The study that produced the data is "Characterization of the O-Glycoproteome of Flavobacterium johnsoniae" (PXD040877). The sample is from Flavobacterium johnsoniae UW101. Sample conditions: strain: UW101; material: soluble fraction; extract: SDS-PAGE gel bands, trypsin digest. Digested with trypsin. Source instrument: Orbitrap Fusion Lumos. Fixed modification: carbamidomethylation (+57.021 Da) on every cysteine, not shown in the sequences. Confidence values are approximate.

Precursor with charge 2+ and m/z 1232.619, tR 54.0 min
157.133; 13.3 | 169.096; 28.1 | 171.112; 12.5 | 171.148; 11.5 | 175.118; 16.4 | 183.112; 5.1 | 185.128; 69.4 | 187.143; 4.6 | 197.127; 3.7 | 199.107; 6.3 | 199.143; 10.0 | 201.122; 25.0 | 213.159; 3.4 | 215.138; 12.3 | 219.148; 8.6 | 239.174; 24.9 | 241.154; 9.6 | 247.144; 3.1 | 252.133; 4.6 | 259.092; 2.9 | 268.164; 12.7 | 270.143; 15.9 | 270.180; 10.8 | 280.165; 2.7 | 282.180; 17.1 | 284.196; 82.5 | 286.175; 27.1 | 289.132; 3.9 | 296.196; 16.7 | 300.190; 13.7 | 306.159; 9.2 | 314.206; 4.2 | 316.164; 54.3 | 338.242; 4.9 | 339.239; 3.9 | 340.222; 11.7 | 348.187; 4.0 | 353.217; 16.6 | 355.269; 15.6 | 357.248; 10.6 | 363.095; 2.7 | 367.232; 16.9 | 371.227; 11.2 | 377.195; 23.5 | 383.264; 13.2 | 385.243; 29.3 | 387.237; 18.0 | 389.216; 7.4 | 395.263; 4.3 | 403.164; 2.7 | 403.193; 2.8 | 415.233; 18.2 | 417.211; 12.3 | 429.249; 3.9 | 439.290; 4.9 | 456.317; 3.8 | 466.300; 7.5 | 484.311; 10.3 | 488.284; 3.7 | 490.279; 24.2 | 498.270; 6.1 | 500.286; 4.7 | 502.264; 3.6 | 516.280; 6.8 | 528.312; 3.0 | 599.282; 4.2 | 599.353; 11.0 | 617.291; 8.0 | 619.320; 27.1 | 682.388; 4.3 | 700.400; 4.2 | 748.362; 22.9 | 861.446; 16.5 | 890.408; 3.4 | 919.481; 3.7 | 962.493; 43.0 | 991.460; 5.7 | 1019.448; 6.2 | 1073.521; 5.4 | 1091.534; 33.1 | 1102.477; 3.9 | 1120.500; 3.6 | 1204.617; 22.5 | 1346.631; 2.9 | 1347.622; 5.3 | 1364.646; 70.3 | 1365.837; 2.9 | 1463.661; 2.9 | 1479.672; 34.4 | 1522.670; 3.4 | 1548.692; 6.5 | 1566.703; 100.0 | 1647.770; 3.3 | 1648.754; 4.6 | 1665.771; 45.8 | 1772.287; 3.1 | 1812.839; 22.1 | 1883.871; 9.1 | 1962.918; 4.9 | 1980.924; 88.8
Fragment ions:
- y_1, 175.118
- y_2, 306.159
- y_3, 377.195
- y_4, 490.279
- y_5, 619.320
- y_6, 748.362
- y_7, 861.446
- y_8, 962.493
- y_9, 1091.534
- y_10, 1204.617
- y_11, 1364.646
- y_12, 1479.672
- y_13, 1566.703
- y_14, 1665.771
- y_15, 1812.839
- y_16, 1883.871
- y_17, 1980.924
- b_2, 185.128
- b_3, 284.196
- b_4, 383.264
- b_5, 484.311
- y_2-NH3, 289.132
- y_9-H2O, 1073.521
- y_11-H2O, 1346.631
- y_11-NH3, 1347.622
- y_13-H2O, 1548.692
- y_14-H2O, 1647.770
- y_14-NH3, 1648.754
- y_17-H2O, 1962.918
- b_5-H2O, 466.300
- a_2, 157.133
- a_4, 355.269
- a_5, 456.317
- PA internal, 169.096
- AV internal, 171.112
- VV-CO internal, 171.148
- VT-H2O internal, 183.112
- TL-CO internal, 187.143
- TL-H2O internal, 197.127
- TP internal, 199.107
- VV internal, 199.143
- VT internal, 201.122
- TL internal, 215.138
- FV-CO internal, 219.148
- FV internal, 247.144
- TPA-H2O internal, 252.133
- EE internal, 259.092
- TPA internal, 270.143
- AVV internal, 270.180
- VVT-H2O internal, 282.180
- VVT internal, 300.190
- PAF internal, 316.164
- SDC internal, 363.095
- AVVT internal, 371.227
- CLE internal, 403.164
- PAFV internal, 415.233
- TPAF internal, 417.211
- PAFVS internal, 502.264
- PAFVSD internal, 617.291
Suggested sequence: LAVVTPAFVSDCLETLEEIAMR
Assignment confidence: 99%
Formula: C108H178N26O35S2 | Calculated mass: 2463.2389 Da | Share of listed intensity explained: 78% | Bonds covered: 20 of 21 | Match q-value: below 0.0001 | Protein match: Ferrochelatase (hemH, A5FLE0) | Protein positions: 278-299